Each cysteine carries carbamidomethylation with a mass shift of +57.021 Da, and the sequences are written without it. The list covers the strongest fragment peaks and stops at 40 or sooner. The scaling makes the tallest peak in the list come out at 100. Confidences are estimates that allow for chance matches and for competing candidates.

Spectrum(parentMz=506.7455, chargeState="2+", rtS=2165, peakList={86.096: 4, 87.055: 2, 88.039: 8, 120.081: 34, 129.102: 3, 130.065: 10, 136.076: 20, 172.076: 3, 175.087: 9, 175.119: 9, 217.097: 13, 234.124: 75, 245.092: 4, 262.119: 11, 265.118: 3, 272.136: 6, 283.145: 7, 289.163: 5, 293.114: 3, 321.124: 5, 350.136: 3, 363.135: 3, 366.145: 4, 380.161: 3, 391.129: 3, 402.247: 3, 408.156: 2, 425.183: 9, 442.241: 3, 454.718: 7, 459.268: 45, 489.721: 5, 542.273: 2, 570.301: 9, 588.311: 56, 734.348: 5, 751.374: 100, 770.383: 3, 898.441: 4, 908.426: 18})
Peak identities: y1+ (175.119) | y2+ (289.163) | y3+ (402.247) | y4+ (459.268) | y5+ (588.311) | y6+ (751.374) | y7+ (898.441) | b2+ (262.119) | b3+ (425.183) | y2-NH3+ (272.136) | y4-NH3+ (442.241) | y5-H2O+ (570.301) | y6-NH3+ (734.348) | b2-NH3+ (245.092) | b3-NH3+ (408.156) | a1+ (87.055) | a2+ (234.124) | int(YE-CO) (265.118) | int(YE) (293.114) | int(YEG) (350.136) | immonium L/I (86.096) | immonium F (120.081) | immonium Y (136.076)
ID: NFYEGINR (prob. 99%)
PTMs: none
Elemental formula: C45H65N13O14
Theoretical neutral mass: 1011.4774 Da
Error: -0.9 ppm
Matched intensity: 80%
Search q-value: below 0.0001
Source protein: Nuclear transport factor 2 domain-containing protein (KIW84_035797, A0A9D4Y338)
Protein positions: 82-89
Order not fixed by the main ion series: none

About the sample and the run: Organism(s): Lathyrus oleraceus. Conditions of this sample: material: chloroplast membrane fraction; extract: sucrose gradient membrane fraction, in-gel tryptic digest. enzyme=trypsin. The mass spectrometer was Orbitrap Eclipse.